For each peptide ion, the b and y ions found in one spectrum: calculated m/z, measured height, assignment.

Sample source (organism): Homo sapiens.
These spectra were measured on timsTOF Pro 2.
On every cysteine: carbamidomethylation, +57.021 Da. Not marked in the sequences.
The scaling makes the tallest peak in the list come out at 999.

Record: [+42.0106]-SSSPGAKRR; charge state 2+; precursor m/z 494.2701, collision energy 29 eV
(217.082 999) b2
(858.490 479) y8
(304.114 349) b3
(684.426 302) y6
(401.167 291) b4
(657.320 255) b7
(587.374 245) y5
(771.458 172) y7

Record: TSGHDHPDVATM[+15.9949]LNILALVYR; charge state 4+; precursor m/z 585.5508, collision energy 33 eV
(621.372 999) y5
(734.456 948) y6
(633.264 793) b12^2
(473.704 683) b9^2
(509.223 668) b10^2
(498.194 654) b5
(550.335 617) y4
(689.806 602) b13^2
(847.333 602) b8
(746.828 595) b14^2
(847.540 551) y7
(424.170 492) b8^2
(437.251 478) y3
(338.182 441) y2
(803.370 411) b15^2
(635.253 382) b6
(946.401 338) b9
(1017.438 338) b10
(1118.486 162) b11
(961.583 66) y8
(1322.750 66) y11

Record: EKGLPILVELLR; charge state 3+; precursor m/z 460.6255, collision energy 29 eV
(428.250 999) b4
(742.482 901) y6
(629.398 727) y5
(751.471 706) b7
(638.387 684) b6
(401.287 630) y3
(530.330 532) y4

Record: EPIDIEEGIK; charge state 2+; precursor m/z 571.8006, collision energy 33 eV
(803.415 999) y7
(916.499 611) y8
(455.214 522) b4
(688.388 458) y6
(883.404 458) b8
(340.187 388) b3
(446.261 382) y4
(317.218 375) y3
(575.304 375) y5